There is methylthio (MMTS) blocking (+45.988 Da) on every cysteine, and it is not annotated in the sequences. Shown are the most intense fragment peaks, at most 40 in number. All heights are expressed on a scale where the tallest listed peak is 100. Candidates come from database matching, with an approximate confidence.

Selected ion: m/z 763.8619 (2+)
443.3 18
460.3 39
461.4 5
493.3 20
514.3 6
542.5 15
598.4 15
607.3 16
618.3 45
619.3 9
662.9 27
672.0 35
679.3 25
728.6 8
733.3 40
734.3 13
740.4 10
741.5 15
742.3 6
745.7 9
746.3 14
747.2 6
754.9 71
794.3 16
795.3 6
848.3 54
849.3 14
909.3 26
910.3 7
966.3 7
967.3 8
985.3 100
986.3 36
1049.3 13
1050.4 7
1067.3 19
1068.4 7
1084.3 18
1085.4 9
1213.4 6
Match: AIEEVHDDGTPTSR (confidence 90%)
PTMs: none
Elemental formula: C62H99N19O26
Calculated monoisotopic mass: 1525.7009 Da
Bonds covered: 10 of 13
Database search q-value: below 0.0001
Protein: 26S proteasome non-ATPase regulatory subunit 7 (BEMITA_LOCUS1076, A0A9P0EW88)
Organism: Bemisia tabaci
Order taken from the database: P11-R14
Peak identities: y9 = 985.3; parent-H2O^2+ = 754.9; y8 = 848.3; y6 = 618.3; y7 = 733.3; y4 = 460.3; y9 isotope = 986.3; y12^2+ = 672.0; y12-H2O^2+ = 662.9; b8 = 909.3; b6 = 679.3; y9^2+ = 493.3; b10 = 1067.3; y10 = 1084.3; b4 = 443.3; y11^2+ = 607.3; b7 = 794.3; y11-H2O^2+ = 598.4; y8 isotope = 849.3; b10-H2O = 1049.3; y7 isotope = 734.3; y10 isotope = 1085.4; y6 isotope = 619.3; y13^2+ = 728.6; y9-H2O = 967.3; b10-H2O isotope = 1050.4; b8 isotope = 910.3; b9 = 966.3; b10 isotope = 1068.4; y11 = 1213.4; a5 = 514.3; b7 isotope = 795.3; y4 isotope = 461.4

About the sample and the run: The sample derives from Bemisia tabaci. The sample: material: whole adult insects; medium: cotton seedlings. Protease: trypsin. The instrument in this experiment was LTQ Orbitrap Velos. Fragment m/z values are accurate only to about 0.5.